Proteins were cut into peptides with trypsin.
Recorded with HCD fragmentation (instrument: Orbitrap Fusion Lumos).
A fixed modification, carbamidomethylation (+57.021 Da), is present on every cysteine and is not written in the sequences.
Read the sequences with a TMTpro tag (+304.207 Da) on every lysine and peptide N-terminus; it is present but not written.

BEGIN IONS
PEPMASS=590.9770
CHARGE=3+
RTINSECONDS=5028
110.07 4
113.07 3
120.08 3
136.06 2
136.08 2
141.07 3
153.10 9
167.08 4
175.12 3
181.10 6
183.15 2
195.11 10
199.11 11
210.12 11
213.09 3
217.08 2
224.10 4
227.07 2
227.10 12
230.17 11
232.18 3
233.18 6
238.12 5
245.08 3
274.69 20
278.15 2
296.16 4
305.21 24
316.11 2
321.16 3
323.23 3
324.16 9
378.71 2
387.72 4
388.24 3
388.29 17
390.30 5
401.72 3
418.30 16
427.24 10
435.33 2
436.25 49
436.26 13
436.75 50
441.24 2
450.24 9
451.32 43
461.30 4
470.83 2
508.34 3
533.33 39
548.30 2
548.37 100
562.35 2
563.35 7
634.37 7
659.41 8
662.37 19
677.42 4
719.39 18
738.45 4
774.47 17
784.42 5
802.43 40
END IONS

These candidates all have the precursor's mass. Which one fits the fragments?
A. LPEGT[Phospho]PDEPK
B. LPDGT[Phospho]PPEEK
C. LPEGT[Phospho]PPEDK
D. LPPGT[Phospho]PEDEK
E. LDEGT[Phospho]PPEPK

LDEGT[Phospho]PPEPK, listed as E. Matches (b and y ions) = 5 for A, 2 for B, 2 for C, 2 for D and 10 for E.

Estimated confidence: 99%
Fragment assignments:
451.32 y1
548.37 y2
274.69 y2++
677.42 y3
774.47 y4
436.26 y5++
418.30 b1
533.33 b2
662.37 b3
719.39 b4
659.41 y3-H2O
802.43 b5-H3PO4
390.30 a1
634.37 a3
195.11 int PP
199.11 int PE-CO
217.08 int DE-CO
227.07 int DE-H2O
227.10 int PE
245.08 int DE
324.16 int PPE
305.21 whole tag